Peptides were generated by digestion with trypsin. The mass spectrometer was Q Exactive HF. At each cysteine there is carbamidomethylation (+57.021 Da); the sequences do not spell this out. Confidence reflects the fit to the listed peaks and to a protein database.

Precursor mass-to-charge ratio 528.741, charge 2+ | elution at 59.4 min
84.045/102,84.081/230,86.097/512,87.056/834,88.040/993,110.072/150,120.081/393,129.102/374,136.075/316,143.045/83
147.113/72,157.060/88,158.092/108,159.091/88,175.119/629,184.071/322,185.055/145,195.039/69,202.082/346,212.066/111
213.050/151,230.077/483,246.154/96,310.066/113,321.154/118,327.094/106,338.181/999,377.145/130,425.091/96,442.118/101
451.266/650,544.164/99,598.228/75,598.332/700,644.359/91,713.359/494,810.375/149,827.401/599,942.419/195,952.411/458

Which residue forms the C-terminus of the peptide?
R (arginine).

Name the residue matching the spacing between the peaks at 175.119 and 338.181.
The step is 163.062; tyrosine (Y) has residue mass 163.063 and matches it.

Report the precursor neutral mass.
Mass (neutral) 1055.467 Da, computed as (m/z − 1.00728) × 2.

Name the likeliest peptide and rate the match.
  NDNDFIYR (confidence 99%)

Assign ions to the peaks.
| m/z | ion |
|---|---|
| 175.119 | y1 +R |
| 338.181 | y2 +Y |
| 451.266 | y3 +I |
| 598.332 | y4 +F |
| 713.359 | y5 +D |
| 827.401 | y6 +N |
| 230.077 | b2 +ND |
| 158.092 | y1-NH3 |
| 321.154 | y2-NH3 |
| 810.375 | y6-NH3 |
| 212.066 | b2-H2O |
| 213.050 | b2-NH3 |
| 327.094 | b3-NH3 |
| 442.118 | b4-NH3 |
| 87.056 | a1 |
| 202.082 | a2 |
| 377.145 | int. NDF |
| 86.097 | imm L/I |
| 88.040 | imm D |
| 120.081 | imm F |
| 136.075 | imm Y |

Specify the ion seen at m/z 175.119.
The signal at m/z 175.119 corresponds to y1, namely the last residue (R), charge 1+.